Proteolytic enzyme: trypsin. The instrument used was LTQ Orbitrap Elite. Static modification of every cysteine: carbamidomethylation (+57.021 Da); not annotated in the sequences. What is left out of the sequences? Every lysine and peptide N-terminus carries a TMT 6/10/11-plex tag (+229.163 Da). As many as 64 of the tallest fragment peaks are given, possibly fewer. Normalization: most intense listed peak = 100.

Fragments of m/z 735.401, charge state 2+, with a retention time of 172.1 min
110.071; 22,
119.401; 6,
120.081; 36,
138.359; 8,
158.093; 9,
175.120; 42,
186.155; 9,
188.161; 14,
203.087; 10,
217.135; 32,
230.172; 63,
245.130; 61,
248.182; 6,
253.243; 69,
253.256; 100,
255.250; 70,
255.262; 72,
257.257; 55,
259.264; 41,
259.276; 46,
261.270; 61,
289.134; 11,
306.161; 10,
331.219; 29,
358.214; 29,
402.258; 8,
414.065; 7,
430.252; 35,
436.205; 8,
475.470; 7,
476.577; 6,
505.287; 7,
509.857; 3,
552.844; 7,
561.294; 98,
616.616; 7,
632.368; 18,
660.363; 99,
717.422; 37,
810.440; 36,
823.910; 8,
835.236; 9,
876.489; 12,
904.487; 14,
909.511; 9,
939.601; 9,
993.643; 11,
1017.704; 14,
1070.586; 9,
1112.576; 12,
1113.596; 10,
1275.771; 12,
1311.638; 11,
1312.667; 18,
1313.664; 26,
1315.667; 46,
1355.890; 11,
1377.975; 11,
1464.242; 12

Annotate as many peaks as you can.
y1 = 175.120 | y2 = 306.161 | y6 = 810.440 | y7 = 909.511 | b2 = 430.252 | b3 = 561.294 | b4 = 660.363 | b6 = 904.487 | y1-NH3 = 158.093 | y2-NH3 = 289.134 | y3-NH3 = 436.205 | a1 = 331.219 | a2 = 402.258 | a4 = 632.368 | a6 = 876.489 | internal-PFI = 358.214 | internal-PFIF = 505.287 | Imm-F = 120.081 | intact tag = 230.172

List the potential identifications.
EAMVPFIFMR, 0.99

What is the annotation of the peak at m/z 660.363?
It is b4 at m/z 660.363: the first 4 residues (EAMV), charge 1+.

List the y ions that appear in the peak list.
y1, y2, y6 and y7.

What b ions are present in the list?
b2, b3, b4 and b6.

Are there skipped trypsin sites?
None.